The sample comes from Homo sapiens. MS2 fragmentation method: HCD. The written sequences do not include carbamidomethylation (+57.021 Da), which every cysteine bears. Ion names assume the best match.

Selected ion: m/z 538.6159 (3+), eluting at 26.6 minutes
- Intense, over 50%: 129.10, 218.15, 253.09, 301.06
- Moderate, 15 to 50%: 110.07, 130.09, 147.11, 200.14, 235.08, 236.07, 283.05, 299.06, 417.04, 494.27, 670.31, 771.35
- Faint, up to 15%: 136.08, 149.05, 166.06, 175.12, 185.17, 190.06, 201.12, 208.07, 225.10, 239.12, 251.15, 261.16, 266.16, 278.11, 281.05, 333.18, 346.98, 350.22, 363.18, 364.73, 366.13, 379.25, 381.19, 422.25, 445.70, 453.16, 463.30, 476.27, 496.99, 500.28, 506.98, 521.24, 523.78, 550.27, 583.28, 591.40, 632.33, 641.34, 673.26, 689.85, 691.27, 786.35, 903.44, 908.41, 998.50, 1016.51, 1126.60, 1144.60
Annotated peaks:
- 110.07: imm H
- 129.10: y1-H2O
- 130.09: y1-NH3
- 136.08: imm Y
- 147.11: y1
- 200.14: y2-H2O
- 201.12: y2-NH3
- 218.15: y2
- 225.10: a2
- 235.08: b2-H2O
- 239.12: HT internal
- 251.15: LH internal
- 253.09: b2
- 266.16: HK internal
- 333.18: y3
- 350.22: VLH internal
- 363.18: b3-H2O
- 366.13: SYD internal
- 379.25: HKL internal
- 381.19: b3
- 422.25: b7²⁺
- 445.70: y8-H2O²⁺
- 453.16: SSYD internal
- 463.30: LVLH internal
- 476.27: b4-H2O
- 494.27: b4
- 583.28: y5
- 632.33: b11-H2O²⁺
- 641.34: b11²⁺
- 670.31: y6
- 689.85: b12-H2O²⁺
- 771.35: y7
- 908.41: y8
Likeliest peptide: DHKLVLHTSSYDAK (0.99)
Modifications: none
Chemical formula: C71H112N20O23
Species: Homo sapiens
Measured neutral mass: 1612.826 Da